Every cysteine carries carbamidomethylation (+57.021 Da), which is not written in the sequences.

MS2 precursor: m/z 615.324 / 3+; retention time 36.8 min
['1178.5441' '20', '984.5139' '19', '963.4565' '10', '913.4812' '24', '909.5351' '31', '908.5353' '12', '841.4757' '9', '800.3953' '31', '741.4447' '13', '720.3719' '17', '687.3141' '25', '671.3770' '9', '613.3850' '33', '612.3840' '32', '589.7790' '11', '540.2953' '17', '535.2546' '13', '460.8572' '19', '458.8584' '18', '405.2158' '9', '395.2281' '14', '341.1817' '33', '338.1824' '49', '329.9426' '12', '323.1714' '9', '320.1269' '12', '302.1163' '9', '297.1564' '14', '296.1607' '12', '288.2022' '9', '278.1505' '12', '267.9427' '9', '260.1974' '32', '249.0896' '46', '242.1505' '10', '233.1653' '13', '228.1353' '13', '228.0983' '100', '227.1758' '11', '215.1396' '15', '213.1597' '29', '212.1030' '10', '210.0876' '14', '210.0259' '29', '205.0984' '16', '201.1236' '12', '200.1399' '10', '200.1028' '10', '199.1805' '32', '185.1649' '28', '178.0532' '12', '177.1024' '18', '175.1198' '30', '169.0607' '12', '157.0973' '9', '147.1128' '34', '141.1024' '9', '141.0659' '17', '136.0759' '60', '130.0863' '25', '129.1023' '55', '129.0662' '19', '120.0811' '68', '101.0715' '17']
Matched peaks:
mz,ion
147.11,y1
260.20,y2
535.25,y4
720.37,y6
963.46,y8
1178.54,y11
589.78,y11²⁺
228.10,b2
341.18,b3
129.10,y1-H2O
130.09,y1-NH3
210.09,b2-H2O
323.17,b3-H2O
200.10,a2
Proposed peptide: [+42.0106]-ANLVLLSGANEGKCDLK
Reliability: secure
PTMs: acetylation on the N-terminus | Matched intensity: 28% | Cleavages seen: 8 of 16 | Source protein: Nardilysin (NRDC, O43847) | Residues: 607-623 | Observed mass: 1842.950 Da | Order not shown by the fragments: A1-N2, V4-L6, S7-A9, N10-E11, G12-K13, C14-D15

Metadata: Organism of origin: Homo sapiens. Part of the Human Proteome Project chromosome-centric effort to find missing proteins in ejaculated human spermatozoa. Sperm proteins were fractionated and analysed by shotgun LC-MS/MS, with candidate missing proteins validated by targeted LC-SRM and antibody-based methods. Conditions of this sample: material: ejaculated spermatozoa. The peptides come from proteins digested with trypsin. How were the ions fragmented? By HCD.